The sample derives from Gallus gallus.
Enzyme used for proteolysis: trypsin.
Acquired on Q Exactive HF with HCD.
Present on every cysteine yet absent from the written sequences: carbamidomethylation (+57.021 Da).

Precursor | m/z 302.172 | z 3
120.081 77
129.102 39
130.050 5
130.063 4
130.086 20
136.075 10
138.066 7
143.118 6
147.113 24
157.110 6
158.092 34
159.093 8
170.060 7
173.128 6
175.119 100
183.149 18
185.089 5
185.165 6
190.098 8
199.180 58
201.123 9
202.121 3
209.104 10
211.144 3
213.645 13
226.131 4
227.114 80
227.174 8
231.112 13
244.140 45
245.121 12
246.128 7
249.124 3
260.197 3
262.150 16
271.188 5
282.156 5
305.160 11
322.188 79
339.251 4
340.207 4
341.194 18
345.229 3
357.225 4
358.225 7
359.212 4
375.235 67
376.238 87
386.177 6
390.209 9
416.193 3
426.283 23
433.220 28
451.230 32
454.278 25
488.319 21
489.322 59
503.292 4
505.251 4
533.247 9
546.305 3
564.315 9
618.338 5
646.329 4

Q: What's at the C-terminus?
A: R (arginine).

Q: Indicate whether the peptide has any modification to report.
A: None.

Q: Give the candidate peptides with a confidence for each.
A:
- SRPLEFR (0.99)

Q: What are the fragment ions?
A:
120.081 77 imm. F
129.102 39 ?
130.050 5 ?
130.063 4 ?
130.086 20 ?
136.075 10 ?
138.066 7 ?
143.118 6 ?
147.113 24 ?
157.110 6 y1-H2O+
158.092 34 y1-NH3+
159.093 8 ?
170.060 7 ?
173.128 6 ?
175.119 100 y1+
183.149 18 internal-PL-CO
185.089 5 ?
185.165 6 ?
190.098 8 ?
199.180 58 ?
201.123 9 ?
202.121 3 ?
209.104 10 ?
211.144 3 internal-PL
213.645 13 ?
226.131 4 b2-H2O+
227.114 80 b2-NH3+
227.174 8 ?
231.112 13 ?
244.140 45 b2+
245.121 12 ?
246.128 7 ?
249.124 3 ?
260.197 3 ?
262.150 16 ?
271.188 5 ?
282.156 5 ?
305.160 11 y2-NH3+
322.188 79 y2+
339.251 4 ?
340.207 4 ?
341.194 18 b3+
345.229 3 ?
357.225 4 ?
358.225 7 ?
359.212 4 ?
375.235 67 ?
376.238 87 ?
386.177 6 ?
390.209 9 ?
416.193 3 ?
426.283 23 a4+
433.220 28 y3-H2O+
451.230 32 y3+
454.278 25 b4+
488.319 21 ?
489.322 59 ?
503.292 4 ?
505.251 4 ?
533.247 9 ?
546.305 3 y4-H2O+
564.315 9 y4+
618.338 5 ?
646.329 4 ?

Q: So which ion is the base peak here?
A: m/z 175.119 is due to y1+, that is, the last residue (R), charge 1+.

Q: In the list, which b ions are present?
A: b2, b3 and b4.